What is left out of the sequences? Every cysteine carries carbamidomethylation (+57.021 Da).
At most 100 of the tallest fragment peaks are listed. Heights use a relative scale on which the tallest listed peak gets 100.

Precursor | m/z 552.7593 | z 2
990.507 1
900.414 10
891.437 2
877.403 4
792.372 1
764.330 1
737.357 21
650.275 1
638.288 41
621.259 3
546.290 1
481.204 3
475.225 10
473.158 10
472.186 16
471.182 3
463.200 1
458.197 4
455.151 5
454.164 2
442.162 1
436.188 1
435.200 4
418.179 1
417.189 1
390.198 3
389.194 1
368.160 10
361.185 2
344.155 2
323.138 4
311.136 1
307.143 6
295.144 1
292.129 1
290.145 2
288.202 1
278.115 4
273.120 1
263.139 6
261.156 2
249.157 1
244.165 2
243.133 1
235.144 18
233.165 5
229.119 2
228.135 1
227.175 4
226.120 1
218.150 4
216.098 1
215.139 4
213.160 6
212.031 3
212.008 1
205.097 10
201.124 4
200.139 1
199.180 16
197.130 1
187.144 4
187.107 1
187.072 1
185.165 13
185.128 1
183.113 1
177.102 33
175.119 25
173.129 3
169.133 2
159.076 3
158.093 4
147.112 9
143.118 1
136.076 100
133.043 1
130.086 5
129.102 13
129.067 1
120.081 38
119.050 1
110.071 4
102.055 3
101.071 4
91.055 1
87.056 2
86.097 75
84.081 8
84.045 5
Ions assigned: 175.119 y(1) | 290.145 y(2) | 361.185 y(3) | 475.225 y(4) | 638.288 y(5) | 737.357 y(6) | 900.414 y(7) | 205.097 b(2) | 368.160 b(3) | 158.093 y(1)-NH3 | 273.120 y(2)-NH3 | 344.155 y(3)-NH3 | 458.197 y(4)-NH3 | 621.259 y(5)-NH3 | 311.136 y(5)-NH3²⁺ | 177.102 a(2) | 159.076 AD-CO internal | 187.072 AD internal | 235.144 YV-CO internal | 263.139 YV internal | 278.115 YN internal | 87.056 imm. N | 120.081 imm. F | 136.076 imm. Y
Matches:
1. GFYVYNADR (99%)
Modifications: none
Formula: C51H69N13O15
Matched intensity: 54%
Backbone bonds with an ion: 7 of 8
Order taken from the database: G1-F2

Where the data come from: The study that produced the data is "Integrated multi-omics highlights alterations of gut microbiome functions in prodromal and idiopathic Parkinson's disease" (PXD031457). Experimental condition: organism: human gut metagenome; material: feces. The digestion used trypsin. Analysis was carried out on Q Exactive HF.